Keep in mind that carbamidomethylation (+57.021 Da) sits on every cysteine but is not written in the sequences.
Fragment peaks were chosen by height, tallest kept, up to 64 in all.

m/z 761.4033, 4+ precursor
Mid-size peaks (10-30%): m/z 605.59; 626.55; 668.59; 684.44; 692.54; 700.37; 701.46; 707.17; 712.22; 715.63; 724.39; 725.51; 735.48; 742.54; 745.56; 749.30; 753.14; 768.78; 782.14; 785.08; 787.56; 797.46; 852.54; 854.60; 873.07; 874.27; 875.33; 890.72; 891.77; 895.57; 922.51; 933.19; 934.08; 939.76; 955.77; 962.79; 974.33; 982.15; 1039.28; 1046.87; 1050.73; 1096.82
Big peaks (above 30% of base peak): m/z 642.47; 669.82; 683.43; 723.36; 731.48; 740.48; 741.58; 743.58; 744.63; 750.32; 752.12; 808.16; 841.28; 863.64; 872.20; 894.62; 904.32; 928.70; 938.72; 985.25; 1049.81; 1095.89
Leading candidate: TALAMGADRGIHVEVPGAEAENLGPLQVAR (prob. 90%)
Chemical formula: C130H216N40O42S; Calculated monoisotopic mass: 3041.5717 Da; Matched intensity: 17%; Cleavages seen: 7 of 29; From protein: Electron transfer flavoprotein subunit beta (Etfb, Q68FU3); Measured neutral mass: 3041.584 Da
Ion assignments: y6 at 683.43; y6+i at 684.44; b8 at 731.48; y7 at 740.48; y7+i at 741.58; b18^2 at 874.27; b19^2 at 938.72; b20^2 at 974.33; b22^2 at 1095.89

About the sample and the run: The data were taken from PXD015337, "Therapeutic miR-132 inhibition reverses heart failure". The specimen is from Rattus norvegicus. Sample details: material: neonatal rat cardiomyocytes, membrane protein fraction. Proteolysis: trypsin. The spectra were recorded on Orbitrap Fusion Lumos. Expect fragment mass errors of up to 0.5 m/z.